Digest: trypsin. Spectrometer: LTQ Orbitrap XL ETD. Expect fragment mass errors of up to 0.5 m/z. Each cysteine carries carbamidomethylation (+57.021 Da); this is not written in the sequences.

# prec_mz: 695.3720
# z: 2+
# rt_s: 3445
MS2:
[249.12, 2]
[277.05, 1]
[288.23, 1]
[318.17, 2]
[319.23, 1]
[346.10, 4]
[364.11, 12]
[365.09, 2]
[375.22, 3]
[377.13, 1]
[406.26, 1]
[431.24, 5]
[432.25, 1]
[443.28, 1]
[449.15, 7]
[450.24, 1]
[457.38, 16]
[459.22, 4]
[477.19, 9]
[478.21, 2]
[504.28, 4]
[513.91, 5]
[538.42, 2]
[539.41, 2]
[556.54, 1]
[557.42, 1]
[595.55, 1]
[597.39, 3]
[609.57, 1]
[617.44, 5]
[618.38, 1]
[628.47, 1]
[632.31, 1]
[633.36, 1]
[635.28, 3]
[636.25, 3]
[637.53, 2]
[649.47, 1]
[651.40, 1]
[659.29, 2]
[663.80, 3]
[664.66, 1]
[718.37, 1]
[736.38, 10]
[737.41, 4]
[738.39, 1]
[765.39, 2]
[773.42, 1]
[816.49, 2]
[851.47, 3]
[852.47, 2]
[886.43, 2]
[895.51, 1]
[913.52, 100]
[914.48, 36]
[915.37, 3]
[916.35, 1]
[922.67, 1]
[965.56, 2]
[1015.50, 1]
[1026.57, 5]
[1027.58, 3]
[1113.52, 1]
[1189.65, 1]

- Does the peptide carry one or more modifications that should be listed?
  Nope.

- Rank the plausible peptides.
  EAYIPQALESLR (0.99)

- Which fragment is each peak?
  346.10: b3-18; 364.11: b3; 365.09: b3 M+1; 375.22: y3; 449.15: a4; 457.38: y8^2; 459.22: b4-18; 477.19: b4; 478.21: b4 M+1; 504.28: y4; 513.91: y9^2; 617.44: y5; 618.38: y5 M+1; 913.52: y8; 914.48: y8 M+1; 1026.57: y9; 1027.58: y9 M+1

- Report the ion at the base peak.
  m/z 913.52 is due to y8, that is, the last 8 residues (PQALESLR), charge 1+.